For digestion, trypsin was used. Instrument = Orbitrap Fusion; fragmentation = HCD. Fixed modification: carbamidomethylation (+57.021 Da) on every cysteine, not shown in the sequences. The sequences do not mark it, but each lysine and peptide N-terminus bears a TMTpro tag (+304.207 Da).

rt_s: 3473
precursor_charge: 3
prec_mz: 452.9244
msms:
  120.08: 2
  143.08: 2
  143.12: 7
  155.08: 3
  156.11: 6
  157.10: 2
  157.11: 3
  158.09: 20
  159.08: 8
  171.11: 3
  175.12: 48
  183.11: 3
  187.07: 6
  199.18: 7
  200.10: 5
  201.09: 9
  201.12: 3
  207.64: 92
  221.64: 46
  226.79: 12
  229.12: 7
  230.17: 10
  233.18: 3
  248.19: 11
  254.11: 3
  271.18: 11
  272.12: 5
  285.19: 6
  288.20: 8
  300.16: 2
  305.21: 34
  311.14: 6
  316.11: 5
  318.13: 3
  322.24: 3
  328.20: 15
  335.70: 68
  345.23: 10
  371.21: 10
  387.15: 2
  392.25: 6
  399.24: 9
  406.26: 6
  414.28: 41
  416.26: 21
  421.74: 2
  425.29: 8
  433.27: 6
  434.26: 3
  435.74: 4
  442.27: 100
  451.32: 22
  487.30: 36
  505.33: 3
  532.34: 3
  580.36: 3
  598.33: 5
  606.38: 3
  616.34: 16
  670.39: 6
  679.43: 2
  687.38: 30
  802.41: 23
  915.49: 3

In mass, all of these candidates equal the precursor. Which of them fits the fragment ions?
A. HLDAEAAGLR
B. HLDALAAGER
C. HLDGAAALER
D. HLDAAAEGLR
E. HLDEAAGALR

A, i.e. HLDAEAAGLR. Per candidate, the matched b and y ions number 15 for A, 10 for B, 8 for C, 12 for D and 12 for E.

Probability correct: 99%
Labelled peaks: y1 (175.12), y2 (288.20), y3 (345.23), y4 (416.26), y5 (487.30), y6 (616.34), y7 (687.38), y8 (802.41), y9 (915.49), b1 (442.27), b1^2 (221.64), b3 (670.39), b3^2 (335.70), b4^2 (371.21), b5^2 (435.74), y1-18 (157.11), y1-17 (158.09), y2-17 (271.18), y3-17 (328.20), y4-17 (399.24), y6-18 (598.33), a1 (414.28), internal AA (143.08), internal GL-28 (143.12), internal DA-28 (159.08), internal GL (171.11), internal DA (187.07), internal AAG (200.10), internal AE (201.09), internal LD-28 (201.12), internal LD (229.12), internal AEA-18 (254.11), internal AEA (272.12), internal LDA (300.16), internal DAE (316.11), internal DAEA (387.15), tag ion (305.21)